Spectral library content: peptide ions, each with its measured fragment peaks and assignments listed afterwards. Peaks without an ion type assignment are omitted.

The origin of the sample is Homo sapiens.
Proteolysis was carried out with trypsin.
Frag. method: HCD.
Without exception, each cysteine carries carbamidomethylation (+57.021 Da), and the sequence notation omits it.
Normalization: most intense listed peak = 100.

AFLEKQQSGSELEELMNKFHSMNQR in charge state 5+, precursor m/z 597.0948
[
mass_to_charge 110.072, RelativeIntensity 5, label Imm-H
mass_to_charge 120.082, RelativeIntensity 88, label Imm-F
mass_to_charge 191.119, RelativeIntensity 100, label a2
mass_to_charge 215.140, RelativeIntensity 16, label internal LE-CO
mass_to_charge 219.114, RelativeIntensity 40, label b2
mass_to_charge 243.134, RelativeIntensity 15, label internal LE
mass_to_charge 259.094, RelativeIntensity 5, label internal EE
mass_to_charge 332.198, RelativeIntensity 4, label b3
mass_to_charge 386.680, RelativeIntensity 5, label y6^2
mass_to_charge 417.223, RelativeIntensity 5, label y3
mass_to_charge 469.235, RelativeIntensity 5, label y11^3
mass_to_charge 499.291, RelativeIntensity 5, label internal LEKQ
mass_to_charge 524.265, RelativeIntensity 5, label y8^2
mass_to_charge 548.263, RelativeIntensity 7, label y4
mass_to_charge 581.286, RelativeIntensity 15, label y9^2
mass_to_charge 592.958, RelativeIntensity 8, label y14^3
mass_to_charge 635.295, RelativeIntensity 28, label y5
mass_to_charge 638.294, RelativeIntensity 4, label y10-NH3^2
mass_to_charge 646.806, RelativeIntensity 28, label y10^2
mass_to_charge 683.991, RelativeIntensity 5, label y17^3
mass_to_charge 703.348, RelativeIntensity 23, label y11^2
mass_to_charge 713.000, RelativeIntensity 5, label y18^3
mass_to_charge 758.865, RelativeIntensity 9, label y12-H2O^2
mass_to_charge 759.363, RelativeIntensity 11, label y12-NH3^2
mass_to_charge 767.869, RelativeIntensity 31, label y12^2
mass_to_charge 772.355, RelativeIntensity 24, label y6
mass_to_charge 823.386, RelativeIntensity 11, label y13-H2O^2
mass_to_charge 832.391, RelativeIntensity 35, label y13^2
mass_to_charge 841.071, RelativeIntensity 6, label y21^3
mass_to_charge 888.935, RelativeIntensity 13, label y14^2
mass_to_charge 919.425, RelativeIntensity 18, label y7
mass_to_charge 953.456, RelativeIntensity 4, label y15^2
]
Certainty: very high, 99%

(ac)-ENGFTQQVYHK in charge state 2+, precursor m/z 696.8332
[
mass_to_charge 110.071, RelativeIntensity 6, label Imm-H
mass_to_charge 120.081, RelativeIntensity 8, label Imm-F
mass_to_charge 129.102, RelativeIntensity 6, label y1-H2O
mass_to_charge 130.087, RelativeIntensity 5, label y1-NH3
mass_to_charge 147.113, RelativeIntensity 10, label y1
mass_to_charge 172.060, RelativeIntensity 10, label b1
mass_to_charge 284.171, RelativeIntensity 31, label y2
mass_to_charge 286.103, RelativeIntensity 9, label b2
mass_to_charge 319.137, RelativeIntensity 8, label internal NGF
mass_to_charge 343.125, RelativeIntensity 63, label b3
mass_to_charge 447.236, RelativeIntensity 50, label y3
mass_to_charge 490.196, RelativeIntensity 29, label b4
mass_to_charge 546.306, RelativeIntensity 17, label y4
mass_to_charge 554.284, RelativeIntensity 15, label y9^2
mass_to_charge 602.792, RelativeIntensity 11, label y10-NH3^2
mass_to_charge 611.303, RelativeIntensity 63, label y10^2
mass_to_charge 674.362, RelativeIntensity 14, label y5
mass_to_charge 687.820, RelativeIntensity 49, label prec-H2O^2
mass_to_charge 688.322, RelativeIntensity 67, label prec-NH3^2
mass_to_charge 802.422, RelativeIntensity 17, label y6
mass_to_charge 903.468, RelativeIntensity 100, label y7
mass_to_charge 1107.566, RelativeIntensity 18, label y9
mass_to_charge 1246.547, RelativeIntensity 18, label b10
]
Certainty: very high, 99%

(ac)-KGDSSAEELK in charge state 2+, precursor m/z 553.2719
[
mass_to_charge 129.102, RelativeIntensity 93, label y1-H2O
mass_to_charge 130.086, RelativeIntensity 55, label y1-NH3
mass_to_charge 143.118, RelativeIntensity 26, label a1
mass_to_charge 147.113, RelativeIntensity 100, label y1
mass_to_charge 171.113, RelativeIntensity 42, label b1
mass_to_charge 242.187, RelativeIntensity 11, label y2-H2O
mass_to_charge 260.197, RelativeIntensity 67, label y2
mass_to_charge 330.132, RelativeIntensity 8, label internal AEE
mass_to_charge 343.161, RelativeIntensity 14, label b3
mass_to_charge 371.229, RelativeIntensity 23, label y3-H2O
mass_to_charge 389.239, RelativeIntensity 16, label y3
]
Certainty: very high, 99%